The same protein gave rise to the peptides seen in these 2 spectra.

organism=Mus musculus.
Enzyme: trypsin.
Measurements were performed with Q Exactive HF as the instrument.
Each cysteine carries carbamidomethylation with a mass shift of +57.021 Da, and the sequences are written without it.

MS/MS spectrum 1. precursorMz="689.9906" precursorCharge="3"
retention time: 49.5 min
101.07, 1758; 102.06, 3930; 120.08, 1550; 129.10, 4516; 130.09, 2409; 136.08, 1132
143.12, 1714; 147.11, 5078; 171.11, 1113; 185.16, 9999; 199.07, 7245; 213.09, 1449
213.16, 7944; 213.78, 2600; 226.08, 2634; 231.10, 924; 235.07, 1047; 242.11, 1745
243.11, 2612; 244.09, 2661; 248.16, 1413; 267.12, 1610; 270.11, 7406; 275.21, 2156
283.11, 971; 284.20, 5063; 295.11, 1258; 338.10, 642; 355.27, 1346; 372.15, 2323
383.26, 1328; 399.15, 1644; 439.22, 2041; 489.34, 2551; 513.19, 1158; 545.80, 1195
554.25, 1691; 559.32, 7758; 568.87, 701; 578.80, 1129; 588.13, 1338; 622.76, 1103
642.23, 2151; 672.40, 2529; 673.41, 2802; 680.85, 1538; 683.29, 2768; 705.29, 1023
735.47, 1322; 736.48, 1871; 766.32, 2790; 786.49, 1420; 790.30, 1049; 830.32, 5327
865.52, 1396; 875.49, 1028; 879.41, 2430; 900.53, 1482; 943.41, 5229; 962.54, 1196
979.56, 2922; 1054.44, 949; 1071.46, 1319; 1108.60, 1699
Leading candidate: VLAVNQENEQLM(ox)EDYEK, 99%
Interpreted peaks: y1 at 147.11 | y3 at 439.22 | y4 at 554.25 | y5 at 683.29 | y6 at 830.32 | y7 at 943.41 | y8 at 1071.46 | b2 at 213.16 | b3 at 284.20 | b4 at 383.26 | y1-H2O at 129.10 | y1-NH3 at 130.09 | y6-CH4SO at 766.32 | y7-CH4SO at 879.41 | y8-NH3 at 1054.44 | a2 at 185.16 | a4 at 355.27 | internal NQE at 372.15 | immonium Q at 101.07 | immonium E at 102.06 | immonium Y at 136.08

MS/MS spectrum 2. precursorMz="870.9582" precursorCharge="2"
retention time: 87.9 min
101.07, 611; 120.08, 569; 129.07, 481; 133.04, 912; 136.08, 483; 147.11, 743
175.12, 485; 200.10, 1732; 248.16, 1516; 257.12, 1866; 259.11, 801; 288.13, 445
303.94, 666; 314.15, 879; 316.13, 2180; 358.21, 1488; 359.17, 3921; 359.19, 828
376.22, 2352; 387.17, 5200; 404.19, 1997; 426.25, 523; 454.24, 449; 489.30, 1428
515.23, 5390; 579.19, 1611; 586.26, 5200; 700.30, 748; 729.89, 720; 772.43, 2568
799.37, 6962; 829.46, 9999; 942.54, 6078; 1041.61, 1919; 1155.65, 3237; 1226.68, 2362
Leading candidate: (pyro)-QFGAQANVIGPWIQTK, 99%
Interpreted peaks: y1 at 147.11 | y2 at 248.16 | y3 at 376.22 | y4 at 489.30 | y6 at 772.43 | y7 at 829.46 | y8 at 942.54 | y9 at 1041.61 | y10 at 1155.65 | y11 at 1226.68 | b2 at 259.11 | b3 at 316.13 | b4 at 387.17 | b5 at 515.23 | b6 at 586.26 | b7 at 700.30 | b8 at 799.37 | y3-H2O at 358.21 | y3-NH3 at 359.19 | a3 at 288.13 | a4 at 359.17 | internal GA at 129.07 | internal AQ at 200.10 | internal GAQ at 257.12 | internal QAN at 314.15 | internal FGAQ at 404.19 | internal IGPW at 454.24 | immonium Q at 101.07 | immonium F at 120.08

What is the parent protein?
Alpha-actinin-1 (Actn1, Q7TPR4).

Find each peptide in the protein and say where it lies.
VLAVNQENEQLMEDYEK (265-281), QFGAQANVIGPWIQTK (634-649).

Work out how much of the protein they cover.
Out of 892 residues, 33; that is 4%.